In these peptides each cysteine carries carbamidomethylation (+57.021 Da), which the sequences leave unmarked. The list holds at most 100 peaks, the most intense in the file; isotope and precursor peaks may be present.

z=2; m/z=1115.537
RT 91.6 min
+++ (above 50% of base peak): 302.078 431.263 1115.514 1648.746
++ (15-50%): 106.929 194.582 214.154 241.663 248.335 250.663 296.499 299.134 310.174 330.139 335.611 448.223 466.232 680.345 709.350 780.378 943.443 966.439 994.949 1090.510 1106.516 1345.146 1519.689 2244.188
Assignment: QLGPSVEGDSGLFYAYDGNLK
Probability correct: 0.90
Mods: none
Monoisotopic mass: 2229.0590 Da
Matched intensity: 44%
Bond coverage: 9 of 20
Precursor neutral mass: 2229.059 Da
Residues the ladder does not order: Q1-L2, P4-V6, G8-L12, Y16-D17, G18-K21
Peak labels: 1648.746: y15; 431.263: y4; 1106.516: parent-H2O²⁺; 1090.510: y9; 780.378: y7; 943.443: y8; 994.949: y19²⁺; 1519.689: y14; 466.232: b5-NH3; 966.439: y18²⁺; 709.350: y6; 214.154: a2

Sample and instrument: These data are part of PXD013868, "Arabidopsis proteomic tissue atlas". The specimen is from Arabidopsis thaliana. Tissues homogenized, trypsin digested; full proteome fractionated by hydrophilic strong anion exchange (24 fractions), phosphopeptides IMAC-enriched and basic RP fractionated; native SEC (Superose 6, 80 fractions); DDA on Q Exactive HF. The sample: strain: Columbia-0; genotype: wild type. Protease for the digest: trypsin. Run on Q Exactive HF, fragmented with HCD.